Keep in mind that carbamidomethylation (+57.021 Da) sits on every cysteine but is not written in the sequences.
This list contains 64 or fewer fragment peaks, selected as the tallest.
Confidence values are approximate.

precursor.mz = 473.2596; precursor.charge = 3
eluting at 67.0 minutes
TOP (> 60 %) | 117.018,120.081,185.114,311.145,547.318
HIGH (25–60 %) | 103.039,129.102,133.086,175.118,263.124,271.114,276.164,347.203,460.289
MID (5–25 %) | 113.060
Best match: ESILADK(gg)SLATR
Posterior probability: 90%
Elemental formula: C59H104N18O22
Calculated mass: 1416.7573 Da
Share of listed intensity explained: 31%
Bond coverage: 5 of 11
Protein's organism: Homo sapiens
Interpreted peaks: 175.118 [y1]; 276.164 [y2]; 347.203 [y3]; 460.289 [y4]; 547.318 [y5]

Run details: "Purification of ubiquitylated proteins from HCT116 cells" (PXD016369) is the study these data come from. Source organism: Homo sapiens. Experimental condition: strain: HCT116; material: cells; health: colon carcinoma; treatment: untreated; dose: 0 M; time: 0 min; extract: di-Gly peptide enrichment of TUBE-captured ubiquitylated proteins. Digestion protease: trypsin. Which instrument? Q Exactive.